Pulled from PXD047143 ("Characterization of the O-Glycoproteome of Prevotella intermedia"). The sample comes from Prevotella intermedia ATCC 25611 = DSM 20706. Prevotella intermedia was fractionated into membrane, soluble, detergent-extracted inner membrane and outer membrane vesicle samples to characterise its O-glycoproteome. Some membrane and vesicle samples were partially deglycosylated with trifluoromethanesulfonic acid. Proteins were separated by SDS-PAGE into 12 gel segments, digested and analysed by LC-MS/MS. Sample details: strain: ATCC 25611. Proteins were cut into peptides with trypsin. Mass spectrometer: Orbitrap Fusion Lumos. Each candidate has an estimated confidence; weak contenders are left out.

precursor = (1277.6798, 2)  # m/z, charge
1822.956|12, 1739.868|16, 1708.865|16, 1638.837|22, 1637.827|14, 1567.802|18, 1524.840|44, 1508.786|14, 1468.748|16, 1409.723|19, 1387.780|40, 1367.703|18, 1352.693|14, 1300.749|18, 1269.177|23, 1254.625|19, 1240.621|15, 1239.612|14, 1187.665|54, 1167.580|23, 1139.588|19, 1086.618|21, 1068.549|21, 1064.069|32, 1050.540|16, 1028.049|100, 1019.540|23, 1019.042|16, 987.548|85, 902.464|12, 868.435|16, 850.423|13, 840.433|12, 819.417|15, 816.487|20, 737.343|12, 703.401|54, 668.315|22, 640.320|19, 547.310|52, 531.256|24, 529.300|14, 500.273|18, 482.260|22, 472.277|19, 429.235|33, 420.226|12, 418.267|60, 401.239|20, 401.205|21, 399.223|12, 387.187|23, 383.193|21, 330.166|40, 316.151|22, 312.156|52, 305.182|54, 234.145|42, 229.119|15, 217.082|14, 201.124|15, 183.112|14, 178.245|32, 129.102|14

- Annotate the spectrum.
  y2 234.145, y3 305.182, y4 418.267, y5 547.310, y7 703.401, y8 816.487, y10 987.548, y11 1086.618, y12 1187.665, y13 1300.749, y14 1387.780, y15 1524.840, y20(2+) 1028.049, b2 201.124, b3 330.166, b4 429.235, b5 500.273, b9 902.464, b11 1167.580, b12 1254.625, b13 1367.703, b14 1468.748, b15 1567.802, y1-H2O 129.102, y4-NH3 401.239, y5-H2O 529.300, y20-H2O(2+) 1019.042, y20-NH3(2+) 1019.540, b2-H2O 183.112, b3-H2O 312.156, b5-H2O 482.260, a5 472.277, a11 1139.588, precursor-NH3(2+) 1269.177, int(SE) 217.082, int(EV) 229.119, int(SEV) 316.151, int(SEVA) 387.187, int(LGVE) 399.223, int(EIAS) 401.205, int(PGTFQ) 531.256, int(PGTFQH) 668.315

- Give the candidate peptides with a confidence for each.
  {"LSEVAPGTFQHSITVGNLGVEIASK": 0.99}

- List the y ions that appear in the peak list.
  y2, y3, y4, y5, y7, y8, y10, y11, y12, y13, y14, y15 and y20.

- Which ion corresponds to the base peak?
  The m/z 1028.049 peak is y20(2+), meaning the last 20 residues (PGTFQHSITVGNLGVEIASK), charge 2+.